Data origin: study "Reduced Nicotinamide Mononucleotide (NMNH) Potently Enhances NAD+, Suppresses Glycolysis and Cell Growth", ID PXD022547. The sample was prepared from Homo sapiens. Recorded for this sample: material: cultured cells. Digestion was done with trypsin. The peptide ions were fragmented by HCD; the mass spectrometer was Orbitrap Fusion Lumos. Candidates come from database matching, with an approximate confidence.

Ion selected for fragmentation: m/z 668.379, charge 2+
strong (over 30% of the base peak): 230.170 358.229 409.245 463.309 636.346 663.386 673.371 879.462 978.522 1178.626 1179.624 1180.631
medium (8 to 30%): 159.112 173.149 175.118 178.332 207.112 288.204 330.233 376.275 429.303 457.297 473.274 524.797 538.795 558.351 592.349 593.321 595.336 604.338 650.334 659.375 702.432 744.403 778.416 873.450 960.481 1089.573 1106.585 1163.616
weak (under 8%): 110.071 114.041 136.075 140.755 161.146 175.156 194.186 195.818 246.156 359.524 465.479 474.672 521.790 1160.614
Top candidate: (+229.16)-QVTDAESK(+229.16)
Chance of being right: 99%
Chemical formula: C51[13C]8H100N12[15N]2O20
Calculated monoisotopic mass: 1334.7447 Da
Share of listed intensity explained: 49%
Protein match: Zinc finger C3H1 domain-containing protein (ZFC3H1, O60293)
Organism: Homo sapiens
Measured neutral mass: 1334.743 Da
Order not fixed by the main ion series: none
Fragment ions:
- 230.170: cleaved tag
- 673.371: b4
- 358.229: b1
- 663.386: y4
- 978.522: y7
- 879.462: y6
- 463.309: y2
- 873.450: b6
- 330.233: a1
- 457.297: b2
- 659.375: precursor-H2O 2+
- 376.275: y1
- 744.403: b5
- 429.303: a2
- 592.349: y3
- 960.481: b7
- 778.416: y5